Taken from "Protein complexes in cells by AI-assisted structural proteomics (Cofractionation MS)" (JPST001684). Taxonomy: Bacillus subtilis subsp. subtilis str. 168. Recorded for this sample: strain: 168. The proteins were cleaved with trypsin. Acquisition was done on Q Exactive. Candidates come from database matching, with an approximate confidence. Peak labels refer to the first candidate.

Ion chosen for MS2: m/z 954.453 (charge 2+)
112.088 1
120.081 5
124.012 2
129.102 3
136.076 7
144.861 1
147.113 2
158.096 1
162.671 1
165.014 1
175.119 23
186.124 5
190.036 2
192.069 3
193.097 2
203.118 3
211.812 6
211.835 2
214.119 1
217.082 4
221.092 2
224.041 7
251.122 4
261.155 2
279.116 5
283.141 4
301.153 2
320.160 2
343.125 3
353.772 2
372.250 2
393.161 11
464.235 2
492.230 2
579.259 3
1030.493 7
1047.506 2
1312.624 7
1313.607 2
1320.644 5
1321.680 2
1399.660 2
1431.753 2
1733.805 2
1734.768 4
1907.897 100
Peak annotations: [(112.088, "immonium R-NH3"), (120.081, "immonium F"), (175.119, "y1+"), (251.122, "a2+"), (279.116, "b2+"), (283.141, "internal PAN"), (301.153, "internal NVS"), (393.161, "b3+"), (464.235, "a4+"), (492.230, "b4+"), (579.259, "b5+"), (1030.493, "y8-NH3+"), (1047.506, "y8+"), (1312.624, "y11-NH3+"), (1399.660, "y12-NH3+"), (1733.805, "b15+"), (1907.897, "precursor+")]
Likeliest peptide: FMNVSPANPGWFNRDR, 90%
Mods: none
Calculated mass: 1906.8897 Da
Protein match: Transketolase (tkt, P45694)
Location: 45-60
Protein's organism: Bacillus subtilis
Residues the ladder does not order: F1-M2, P6-N8, P9-D15